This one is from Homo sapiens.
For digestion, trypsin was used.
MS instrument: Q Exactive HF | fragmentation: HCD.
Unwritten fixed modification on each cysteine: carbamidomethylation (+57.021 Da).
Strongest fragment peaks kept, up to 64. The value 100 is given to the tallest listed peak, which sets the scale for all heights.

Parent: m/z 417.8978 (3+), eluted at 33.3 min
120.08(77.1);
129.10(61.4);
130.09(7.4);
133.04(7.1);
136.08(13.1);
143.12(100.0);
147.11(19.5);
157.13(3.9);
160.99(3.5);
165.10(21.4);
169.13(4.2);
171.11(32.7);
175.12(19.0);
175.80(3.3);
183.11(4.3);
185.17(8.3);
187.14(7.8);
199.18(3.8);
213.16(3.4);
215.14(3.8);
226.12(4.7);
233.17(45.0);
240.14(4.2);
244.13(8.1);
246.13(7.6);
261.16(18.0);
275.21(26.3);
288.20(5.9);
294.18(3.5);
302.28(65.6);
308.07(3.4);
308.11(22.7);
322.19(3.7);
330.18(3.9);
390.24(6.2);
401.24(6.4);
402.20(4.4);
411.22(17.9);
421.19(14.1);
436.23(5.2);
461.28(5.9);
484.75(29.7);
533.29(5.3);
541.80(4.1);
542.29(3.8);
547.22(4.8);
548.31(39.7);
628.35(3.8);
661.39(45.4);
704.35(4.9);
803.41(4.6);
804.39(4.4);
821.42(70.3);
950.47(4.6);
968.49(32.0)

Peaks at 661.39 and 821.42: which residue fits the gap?
The gap comes to 160.03. The residue that fits is cysteine (C) with carbamidomethylation, residue mass 160.03.

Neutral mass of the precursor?
1250.672 Da, the result of (m/z minus 1.00728) times 3.

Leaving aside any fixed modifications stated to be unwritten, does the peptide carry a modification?
Modifications to report: none.

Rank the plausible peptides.
#1 AVIFCLSADKK (very strong)

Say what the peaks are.
| m/z | ion |
|---|---|
| 147.11 | y1 |
| 275.21 | y2 |
| 390.24 | y3 |
| 461.28 | y4 |
| 548.31 | y5 |
| 661.39 | y6 |
| 821.42 | y7 |
| 411.22 | y7^2 |
| 968.49 | y8 |
| 484.75 | y8^2 |
| 171.11 | b2 |
| 129.10 | y1-H2O |
| 130.09 | y1-NH3 |
| 803.41 | y7-H2O |
| 804.39 | y7-NH3 |
| 950.47 | y8-H2O |
| 143.12 | a2 |
| 185.17 | internal-VI-CO |
| 213.16 | internal-VI |
| 233.17 | internal-IF-CO |
| 244.13 | internal-DK |
| 261.16 | internal-IF |
| 308.11 | internal-FC |
| 402.20 | internal-SADK |
| 421.19 | internal-IFC |
| 120.08 | imm F |
| 133.04 | imm C(cam) |

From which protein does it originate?
Destrin (DSTN, P60981), residues 35 to 45.

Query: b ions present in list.
b2.